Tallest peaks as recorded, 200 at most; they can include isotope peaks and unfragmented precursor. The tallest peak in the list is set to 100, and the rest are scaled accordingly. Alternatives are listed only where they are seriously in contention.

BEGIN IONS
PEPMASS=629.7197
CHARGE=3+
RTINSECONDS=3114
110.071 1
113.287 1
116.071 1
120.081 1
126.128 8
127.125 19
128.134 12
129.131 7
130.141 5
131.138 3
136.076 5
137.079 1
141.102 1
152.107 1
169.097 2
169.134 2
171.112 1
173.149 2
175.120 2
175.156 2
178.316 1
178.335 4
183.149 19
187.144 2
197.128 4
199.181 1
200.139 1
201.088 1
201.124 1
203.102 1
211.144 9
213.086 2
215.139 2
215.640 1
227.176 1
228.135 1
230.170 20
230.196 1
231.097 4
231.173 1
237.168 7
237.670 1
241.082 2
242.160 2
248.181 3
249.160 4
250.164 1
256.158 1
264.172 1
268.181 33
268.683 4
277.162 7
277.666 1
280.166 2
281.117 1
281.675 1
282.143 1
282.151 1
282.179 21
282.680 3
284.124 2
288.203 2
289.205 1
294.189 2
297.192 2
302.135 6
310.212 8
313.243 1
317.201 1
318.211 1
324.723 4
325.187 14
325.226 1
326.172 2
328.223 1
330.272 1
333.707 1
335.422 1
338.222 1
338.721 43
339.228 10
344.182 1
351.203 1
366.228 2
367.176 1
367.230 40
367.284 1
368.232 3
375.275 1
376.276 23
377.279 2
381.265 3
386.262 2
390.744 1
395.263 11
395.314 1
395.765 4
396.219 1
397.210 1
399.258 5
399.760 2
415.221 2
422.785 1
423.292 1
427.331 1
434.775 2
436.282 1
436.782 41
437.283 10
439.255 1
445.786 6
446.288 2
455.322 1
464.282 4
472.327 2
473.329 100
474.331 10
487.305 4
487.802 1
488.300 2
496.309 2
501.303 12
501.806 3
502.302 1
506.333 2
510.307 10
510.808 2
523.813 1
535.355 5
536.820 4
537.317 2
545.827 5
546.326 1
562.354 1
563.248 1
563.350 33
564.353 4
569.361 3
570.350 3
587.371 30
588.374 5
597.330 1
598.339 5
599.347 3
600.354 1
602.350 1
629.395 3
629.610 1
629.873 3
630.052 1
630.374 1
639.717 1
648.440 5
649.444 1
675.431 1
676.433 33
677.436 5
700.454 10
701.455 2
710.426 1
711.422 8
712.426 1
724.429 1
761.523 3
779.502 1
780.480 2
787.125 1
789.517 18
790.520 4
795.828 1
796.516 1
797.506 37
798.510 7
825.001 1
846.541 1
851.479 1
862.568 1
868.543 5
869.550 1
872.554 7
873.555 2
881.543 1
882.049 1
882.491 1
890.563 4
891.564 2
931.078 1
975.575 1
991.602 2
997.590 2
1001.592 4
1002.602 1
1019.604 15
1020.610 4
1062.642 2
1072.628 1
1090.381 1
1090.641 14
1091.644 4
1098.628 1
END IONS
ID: (tmt)-HPVLLTEAPLNPK(tmt), probability 0.99
Theoretical neutral mass: 1886.1395 Da
Precursor mass error: -1.2 ppm
Intensity explained: 81%
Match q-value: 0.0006
Observed mass: 1886.137 Da
Cleavage: one end was not made by the enzyme
Peak assignments: 110.071 is imm H | 126.128 is tag reporter | 127.125 is tag reporter | 128.134 is tag reporter | 129.131 is tag reporter | 130.141 is tag reporter | 131.138 is tag reporter | 141.102 is AP-28 internal | 169.097 is AP internal | 169.134 is PV-28 internal | 183.149 is PL-28 internal | 187.144 is LT-28 internal | 197.128 is PV internal | 199.181 is LL-28 internal | 200.139 is LN-28 internal | 201.088 is EA internal | 203.102 is TE-28 internal | 211.144 is PL internal | 213.086 is TE-18 internal | 215.139 is LT internal | 227.176 is LL internal | 228.135 is LN internal | 230.170 is cleaved tag | 231.097 is TE internal | 231.173 is cleaved tag isotope | 237.168 is y2^2 | 237.670 is y2^2 isotope | 282.179 is b3^2 | 282.680 is b3^2 isotope | 284.124 is TEA-18 internal | 294.189 is y3^2 | 302.135 is TEA internal | 310.212 is PVL internal | 325.187 is PLN internal | 326.172 is LTE-18 internal | 328.223 is LLT internal | 338.721 is b4^2 | 344.182 is LTE internal | 367.230 is b1 | 368.232 is b1 isotope | 376.276 is y1 | 377.279 is y1 isotope | 386.262 is b5-18^2 | 390.744 is y5-17^2 | 395.263 is b5^2 | 395.765 is b5^2 isotope | 399.258 is y5^2 | 399.760 is y5^2 isotope | 415.221 is LTEA internal | 434.775 is y6^2 | 436.282 is a2 | 436.782 is b6-18^2 | 437.283 is b6-18^2 isotope | 445.786 is b6^2 | 446.288 is b6^2 isotope | 464.282 is b2 | 473.329 is y2 | 474.331 is y2 isotope | 501.303 is b7-18^2 | 501.806 is b7-18^2 isotope | 510.307 is b7^2 | 510.808 is b7^2 isotope | 535.355 is a3 | 536.820 is b8-18^2 | 537.317 is b8-18^2 isotope | 545.827 is b8^2 | 546.326 is b8^2 isotope | 563.350 is b3 | 564.353 is b3 isotope | 569.361 is y3-18 | 570.350 is y3-17 | 587.371 is y3 | 588.374 is y3 isotope | 648.440 is a4 | 649.444 is a4 isotope | 676.433 is b4 | 677.436 is b4 isotope | 700.454 is y4 | 701.455 is y4 isotope | 761.523 is a5 | 780.480 is y5-17 | 789.517 is b5 | 790.520 is b5 isotope | 797.506 is y5 | 798.510 is y5 isotope | 862.568 is a6 | 868.543 is y6 | 869.550 is y6 isotope | 872.554 is b6-18 | 873.555 is b6-18 isotope | 890.563 is b6 | 891.564 is b6 isotope | 997.590 is y7 | 1001.592 is b7-18 | 1002.602 is b7-18 isotope | 1019.604 is b7 | 1020.610 is b7 isotope | 1072.628 is b8-18 | 1090.641 is b8 | 1091.644 is b8 isotope | 1098.628 is y8

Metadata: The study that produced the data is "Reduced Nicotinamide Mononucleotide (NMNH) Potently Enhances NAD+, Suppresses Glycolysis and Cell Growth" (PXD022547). Origin (species): Homo sapiens. Proteins extracted in 8 M urea, reduced, alkylated, trypsin digested 14 h, TMT sixplex labelled, pooled, desalted, HPLC fractionated; nano-LC-MS/MS on Orbitrap Fusion Lumos in data-dependent acquisition. The digest was prepared with trypsin. Precursors were fragmented using HCD; instrument: Orbitrap Fusion Lumos.